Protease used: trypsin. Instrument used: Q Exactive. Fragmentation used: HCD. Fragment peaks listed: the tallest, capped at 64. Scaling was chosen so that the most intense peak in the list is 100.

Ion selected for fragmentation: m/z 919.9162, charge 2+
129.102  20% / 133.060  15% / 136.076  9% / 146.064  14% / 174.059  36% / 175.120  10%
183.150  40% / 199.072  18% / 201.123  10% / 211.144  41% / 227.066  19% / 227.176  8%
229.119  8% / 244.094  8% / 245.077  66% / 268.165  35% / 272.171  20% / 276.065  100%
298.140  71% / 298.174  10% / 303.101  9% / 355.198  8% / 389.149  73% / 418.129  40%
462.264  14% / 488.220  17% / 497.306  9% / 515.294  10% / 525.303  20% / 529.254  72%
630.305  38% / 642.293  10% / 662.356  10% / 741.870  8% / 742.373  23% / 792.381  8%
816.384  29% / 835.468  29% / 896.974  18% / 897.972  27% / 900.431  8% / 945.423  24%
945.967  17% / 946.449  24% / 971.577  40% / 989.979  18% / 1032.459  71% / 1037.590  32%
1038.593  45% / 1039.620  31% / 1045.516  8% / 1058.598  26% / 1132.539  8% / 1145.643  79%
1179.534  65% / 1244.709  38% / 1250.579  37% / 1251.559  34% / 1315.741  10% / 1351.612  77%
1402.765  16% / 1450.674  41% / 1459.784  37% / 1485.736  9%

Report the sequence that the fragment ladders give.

The precursor at m/z 919.9162, charge 2+, has a neutral mass of 1837.818 Da.

y ladder, read from the C-terminal end, beginning with water plus a proton (19.018):
y1 175.120: +156.102 = R
y2 272.171: +97.051 = P
y4 529.254: +257.083 = possibly C(+57.02) + P, or E + Q (order not shown)
y5 630.305: +101.051 = T
y6 816.384: +186.079 = W
y7 945.423: +129.039 = E
y8 1032.459: +87.036 = S
y9 1179.534: +147.075 = F
y10 1250.579: +71.045 = A
y11 1351.612: +101.033 = T
y12 1450.674: +99.062 = V
Difference between MH+ and the last y ion: 388.15 = an unassigned stretch

b-ion ladder, read starting at the N-terminus, from a single proton (1.007):
b2 276.065: +275.058 = possibly C(+57.02) + D (order not shown)
b3 389.149: +113.084 = L/I
b4 488.220: +99.071 = V

The steps fix (275.058 Da)LVTAFSEWT(257.083 Da)PR, where a mass stands for residues that they leave open. Any L could be I.

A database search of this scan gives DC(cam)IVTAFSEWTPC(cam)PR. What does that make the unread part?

275.058 = DC(cam) (calculated 275.058)
257.083 = PC(cam) (calculated 257.083)
Peptide mass: 1837.813 Da (calculated).

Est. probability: 0.85
Alternative assignments: DC(cam)LVTAFSEWTPC(cam)PR (0.15)
Fragment assignments for the first candidate: 175.120 -> y1, 272.171 -> y2, 529.254 -> y4, 630.305 -> y5, 816.384 -> y6, 945.423 -> y7, 1032.459 -> y8, 1179.534 -> y9, 1250.579 -> y10, 1351.612 -> y11, 1450.674 -> y12, 276.065 -> b2, 389.149 -> b3, 488.220 -> b4, 642.293 -> b6-H2O